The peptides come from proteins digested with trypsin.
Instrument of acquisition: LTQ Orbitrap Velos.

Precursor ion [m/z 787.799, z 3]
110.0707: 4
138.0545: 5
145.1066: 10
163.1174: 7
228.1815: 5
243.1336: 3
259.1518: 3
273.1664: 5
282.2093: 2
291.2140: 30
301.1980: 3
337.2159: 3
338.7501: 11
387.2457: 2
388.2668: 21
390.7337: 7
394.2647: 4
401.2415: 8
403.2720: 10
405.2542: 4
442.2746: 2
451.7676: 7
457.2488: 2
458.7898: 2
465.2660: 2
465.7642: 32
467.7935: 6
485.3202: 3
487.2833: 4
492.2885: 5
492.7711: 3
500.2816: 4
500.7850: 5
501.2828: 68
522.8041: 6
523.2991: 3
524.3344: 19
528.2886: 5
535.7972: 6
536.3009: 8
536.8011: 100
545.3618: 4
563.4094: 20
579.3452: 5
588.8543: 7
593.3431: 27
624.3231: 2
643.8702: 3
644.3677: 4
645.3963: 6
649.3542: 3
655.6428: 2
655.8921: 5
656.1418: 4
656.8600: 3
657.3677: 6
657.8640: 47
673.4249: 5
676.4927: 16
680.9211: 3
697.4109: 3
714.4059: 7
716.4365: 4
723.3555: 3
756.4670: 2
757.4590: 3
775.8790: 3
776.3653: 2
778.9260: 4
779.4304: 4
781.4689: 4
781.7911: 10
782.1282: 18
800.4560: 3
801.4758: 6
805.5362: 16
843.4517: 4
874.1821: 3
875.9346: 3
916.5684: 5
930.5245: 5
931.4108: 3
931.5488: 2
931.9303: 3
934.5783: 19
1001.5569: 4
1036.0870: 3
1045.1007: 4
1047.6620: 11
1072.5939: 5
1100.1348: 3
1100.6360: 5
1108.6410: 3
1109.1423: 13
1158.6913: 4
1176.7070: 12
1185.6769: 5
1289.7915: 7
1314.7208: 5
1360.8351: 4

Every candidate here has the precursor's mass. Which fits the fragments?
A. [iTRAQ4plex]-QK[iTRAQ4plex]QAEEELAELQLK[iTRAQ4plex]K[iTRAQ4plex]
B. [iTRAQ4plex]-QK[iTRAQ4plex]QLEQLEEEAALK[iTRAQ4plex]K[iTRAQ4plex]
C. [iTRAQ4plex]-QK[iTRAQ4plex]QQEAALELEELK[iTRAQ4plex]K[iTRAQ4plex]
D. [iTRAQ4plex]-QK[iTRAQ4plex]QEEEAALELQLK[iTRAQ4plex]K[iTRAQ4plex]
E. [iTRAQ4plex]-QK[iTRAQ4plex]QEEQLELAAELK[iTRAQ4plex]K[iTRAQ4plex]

Result: C, [iTRAQ4plex]-QK[iTRAQ4plex]QQEAALELEELK[iTRAQ4plex]K[iTRAQ4plex]. Looking at matched b and y ions, we get 13 for A, 12 for B, 38 for C, 13 for D and 15 for E.

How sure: 0.99
Annotation: y1 = 291.2140 | y2 = 563.4094 | y2(2+) = 282.2093 | y3 = 676.4927 | y3(2+) = 338.7501 | y4 = 805.5362 | y4(2+) = 403.2720 | y5 = 934.5783 | y5(2+) = 467.7935 | y6 = 1047.6620 | y6(2+) = 524.3344 | y7 = 1176.7070 | y7(2+) = 588.8543 | y8 = 1289.7915 | y8(2+) = 645.3963 | y9 = 1360.8351 | y9(2+) = 680.9211 | y10(2+) = 716.4365 | b1 = 273.1664 | b2 = 545.3618 | b3 = 673.4249 | b3(2+) = 337.2159 | b4 = 801.4758 | b4(2+) = 401.2415 | b5 = 930.5245 | b5(2+) = 465.7642 | b6 = 1001.5569 | b6(2+) = 501.2828 | b7 = 1072.5939 | b7(2+) = 536.8011 | b8 = 1185.6769 | b8(2+) = 593.3431 | b9 = 1314.7208 | b9(2+) = 657.8640 | b10(2+) = 714.4059 | b11(2+) = 778.9260 | b12(2+) = 843.4517 | b14(2+) = 1036.0870 | y4-18(2+) = 394.2647 | y5-18 = 916.5684 | y5-18(2+) = 458.7898 | y7-18 = 1158.6913 | b5-17(2+) = 457.2488 | b6-17(2+) = 492.7711 | b7-17(2+) = 528.2886 | b9-17(2+) = 649.3542 | parent-18(3+) = 781.7911 | parent-17(3+) = 782.1282 | int LE = 243.1336 | int EELK[iTRAQ4plex] = 644.3677 | tag ion = 145.1066 | b11(2+) M+1 = 779.4304